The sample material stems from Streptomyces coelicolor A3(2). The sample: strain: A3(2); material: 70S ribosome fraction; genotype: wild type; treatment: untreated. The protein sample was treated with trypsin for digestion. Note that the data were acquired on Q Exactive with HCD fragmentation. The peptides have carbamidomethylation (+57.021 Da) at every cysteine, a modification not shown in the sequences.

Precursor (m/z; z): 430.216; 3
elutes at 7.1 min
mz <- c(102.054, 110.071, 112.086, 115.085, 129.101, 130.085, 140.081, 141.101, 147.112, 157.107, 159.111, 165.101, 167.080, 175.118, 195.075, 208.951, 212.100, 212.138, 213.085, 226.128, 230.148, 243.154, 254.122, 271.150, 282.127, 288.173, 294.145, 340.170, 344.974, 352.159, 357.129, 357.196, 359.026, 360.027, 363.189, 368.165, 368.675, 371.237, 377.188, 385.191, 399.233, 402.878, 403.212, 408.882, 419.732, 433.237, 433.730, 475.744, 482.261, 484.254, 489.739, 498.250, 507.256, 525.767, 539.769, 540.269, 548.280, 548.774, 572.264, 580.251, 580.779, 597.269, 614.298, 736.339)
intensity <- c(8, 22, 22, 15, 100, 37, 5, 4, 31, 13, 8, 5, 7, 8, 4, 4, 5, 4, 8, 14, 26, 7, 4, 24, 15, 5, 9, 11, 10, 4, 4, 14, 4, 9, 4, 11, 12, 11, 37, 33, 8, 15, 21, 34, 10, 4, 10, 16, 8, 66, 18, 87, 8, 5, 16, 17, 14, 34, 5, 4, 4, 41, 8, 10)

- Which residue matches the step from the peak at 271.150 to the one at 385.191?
  The spacing of 114.041 matches asparagine (N), whose residue mass is 114.043.

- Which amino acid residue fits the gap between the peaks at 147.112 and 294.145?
  The gap comes to 147.033. The residue that fits is methionine (M) with oxidation, residue mass 147.035.

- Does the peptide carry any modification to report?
  Affirmative: oxidation on M9.

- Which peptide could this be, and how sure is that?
  RNNPDRLEM(ox)K (very strong)

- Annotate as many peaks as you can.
  y1-H2O (129.10); b8++ (498.25); b5 (597.27); y1-NH3 (130.09); b6++ (377.19); p-CH4SO+++ (408.88); b3 (385.19); y1 (147.11); y2-CH4SO (230.15); b2 (271.15); imm R-NH3 (112.09); b8-NH3++ (489.74); a3 (357.20); b6-NH3++ (368.68); b3-NH3 (368.17); y8+++ (340.17); b6-NH3 (736.34); b7++ (433.73); y2 (294.15); internal RLE (399.23); imm E (102.05); a2 (243.15); y3++ (212.10); b2-NH3 (254.12)